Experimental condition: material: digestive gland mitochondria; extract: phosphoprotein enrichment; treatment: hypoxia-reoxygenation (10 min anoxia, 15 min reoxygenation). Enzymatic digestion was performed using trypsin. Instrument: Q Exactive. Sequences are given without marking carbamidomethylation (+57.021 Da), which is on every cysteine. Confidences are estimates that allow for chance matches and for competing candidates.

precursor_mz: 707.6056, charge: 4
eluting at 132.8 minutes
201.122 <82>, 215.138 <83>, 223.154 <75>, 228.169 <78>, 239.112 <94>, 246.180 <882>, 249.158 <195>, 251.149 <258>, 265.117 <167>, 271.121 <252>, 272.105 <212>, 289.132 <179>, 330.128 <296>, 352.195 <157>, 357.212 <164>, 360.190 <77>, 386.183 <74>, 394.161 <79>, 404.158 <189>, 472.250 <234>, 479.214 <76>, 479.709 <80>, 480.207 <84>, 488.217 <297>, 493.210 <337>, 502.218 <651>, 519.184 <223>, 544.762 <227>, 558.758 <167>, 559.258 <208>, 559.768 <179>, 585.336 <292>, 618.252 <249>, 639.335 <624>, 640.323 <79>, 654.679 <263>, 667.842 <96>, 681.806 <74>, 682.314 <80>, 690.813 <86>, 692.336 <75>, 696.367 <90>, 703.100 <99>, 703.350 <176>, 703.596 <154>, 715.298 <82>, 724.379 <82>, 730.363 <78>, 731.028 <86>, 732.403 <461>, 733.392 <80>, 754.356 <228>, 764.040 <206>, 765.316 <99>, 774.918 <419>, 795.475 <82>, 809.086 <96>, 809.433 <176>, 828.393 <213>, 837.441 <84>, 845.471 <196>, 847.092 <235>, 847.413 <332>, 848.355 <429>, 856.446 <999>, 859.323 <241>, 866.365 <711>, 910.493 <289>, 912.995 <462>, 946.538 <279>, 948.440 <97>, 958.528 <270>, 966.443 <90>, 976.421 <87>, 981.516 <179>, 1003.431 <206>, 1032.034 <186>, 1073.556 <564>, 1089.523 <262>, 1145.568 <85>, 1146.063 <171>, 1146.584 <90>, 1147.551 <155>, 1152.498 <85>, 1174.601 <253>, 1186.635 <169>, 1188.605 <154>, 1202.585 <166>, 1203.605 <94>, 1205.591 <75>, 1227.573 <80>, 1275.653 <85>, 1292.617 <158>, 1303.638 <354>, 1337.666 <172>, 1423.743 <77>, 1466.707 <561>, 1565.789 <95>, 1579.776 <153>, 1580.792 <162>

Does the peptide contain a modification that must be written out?
Yes, it has deamidation on N18.

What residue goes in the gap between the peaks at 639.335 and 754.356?
The residue matching the gap of 115.021 is asparagine (N) with deamidation, residue mass 115.027.

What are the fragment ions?
internal TL 215.138
internal HL-CO 223.154
y2-H2O 228.169
internal TH 239.112
y2 246.180
internal HL 251.149
internal YT 265.117
b2-H2O 271.121
b2-NH3 272.105
b2 289.132
internal DDV 330.128
internal THL 352.195
y3-H2O 357.212
internal FTH 386.183
internal TYE 394.161
b3 404.158
b8-H2O²⁺ 493.210
b8²⁺ 502.218
b4 519.184
b9²⁺ 558.758
b9²⁺ M+1 559.258
b5 618.252
y5 639.335
y16³⁺ 654.679
y11²⁺ 667.842
b11-H2O²⁺ 681.806
b11-H2O²⁺ M+1 682.314
b11²⁺ 690.813
parent-H2O⁴⁺ 703.100
parent-NH3⁴⁺ 703.350
parent-NH3⁴⁺ M+1 703.596
y12²⁺ 724.379
b18³⁺ 730.363
y6 754.356
b19³⁺ 764.040
b6 765.316
y13²⁺ 774.918
y21³⁺ 847.092
b7-H2O 848.355
y14²⁺ 856.446
b7 866.365
y15²⁺ 912.995
y8-H2O 948.440
y8 966.443
y16²⁺ 981.516
b8 1003.431
y17²⁺ 1032.034
b19²⁺ 1145.568
b19²⁺ M+1 1146.063
y19-NH3²⁺ 1146.584
y10-H2O 1203.605

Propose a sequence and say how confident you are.
CKDDVFTHLYTLIVRPDN[Deamidated]TYEVK
Probability correct: 98%

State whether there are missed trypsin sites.
Number missed: 1, directly after K2.

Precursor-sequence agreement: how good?
m/z calculated: 707.6047. Resulting error: +1.2 ppm.

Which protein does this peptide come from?
Calreticulin (MEDL_18512, A0A8S3R7D4), residues 163 to 185; number of other genes with the same peptide: 1.